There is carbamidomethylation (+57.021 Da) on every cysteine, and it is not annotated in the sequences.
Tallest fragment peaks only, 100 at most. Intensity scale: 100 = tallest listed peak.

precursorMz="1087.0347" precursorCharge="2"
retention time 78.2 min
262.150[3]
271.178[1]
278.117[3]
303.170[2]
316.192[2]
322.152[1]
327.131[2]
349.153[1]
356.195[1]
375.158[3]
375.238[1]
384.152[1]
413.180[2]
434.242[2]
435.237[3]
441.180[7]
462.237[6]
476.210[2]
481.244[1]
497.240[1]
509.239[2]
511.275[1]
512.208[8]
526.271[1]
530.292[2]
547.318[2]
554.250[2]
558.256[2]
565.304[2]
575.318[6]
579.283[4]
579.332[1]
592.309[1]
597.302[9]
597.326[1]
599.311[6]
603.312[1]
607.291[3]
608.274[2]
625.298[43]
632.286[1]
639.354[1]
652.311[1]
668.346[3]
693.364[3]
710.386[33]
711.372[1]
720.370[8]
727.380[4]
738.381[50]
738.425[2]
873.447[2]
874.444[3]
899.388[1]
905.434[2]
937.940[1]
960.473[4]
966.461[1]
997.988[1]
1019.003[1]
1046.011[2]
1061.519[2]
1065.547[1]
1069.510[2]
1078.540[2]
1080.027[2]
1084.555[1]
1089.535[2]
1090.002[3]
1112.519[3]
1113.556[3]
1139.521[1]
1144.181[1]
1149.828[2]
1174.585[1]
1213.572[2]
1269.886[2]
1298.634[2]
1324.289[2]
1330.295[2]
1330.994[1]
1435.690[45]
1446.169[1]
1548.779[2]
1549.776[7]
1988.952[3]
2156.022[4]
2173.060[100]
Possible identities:
1) AIGGYYIPNYTSFTSYLSR, 99%
Monoisotopic mass: 2172.0528 Da
Precursor error: +1.0 ppm
Protein match: Long-chain fatty acid transport protein (SAMN05444388_101530, A0A1M5GR50)
Location: 309-327
Organism: Flavobacterium johnsoniae
Measured neutral mass: 2172.055 Da
Termini: one end was not made by the enzyme
Peak annotations:
m/z 2173.060: prec
m/z 738.381: b(7)
m/z 1435.690: y(12)
m/z 625.298: b(6)
m/z 710.386: a(7)
m/z 597.302: a(6)
m/z 720.370: b(7)-H2O
m/z 441.180: int(GGYY)
m/z 462.237: b(5)
m/z 960.473: y(8)
m/z 607.291: b(6)-H2O
m/z 1988.952: y(17)
m/z 262.150: y(2)
m/z 1112.519: b(10)
m/z 1213.572: b(11)
m/z 1078.540: prec-NH3++
m/z 873.447: y(7)
m/z 1061.519: y(9)
m/z 476.210: int(PNYT)
m/z 434.242: a(5)
m/z 1548.779: y(13)
m/z 384.152: int(GYY)
m/z 375.238: y(3)
m/z 966.461: y(16)++
m/z 497.240: int(GYYI)
m/z 937.940: y(15)++

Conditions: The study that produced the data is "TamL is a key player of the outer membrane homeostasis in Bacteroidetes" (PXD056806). Source species: Flavobacterium johnsoniae. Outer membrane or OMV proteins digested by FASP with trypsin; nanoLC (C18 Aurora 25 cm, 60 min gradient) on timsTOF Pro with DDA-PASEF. The sample: medium: CYE medium. The proteins had been digested by trypsin. Acquisition instrument: timsTOF Pro.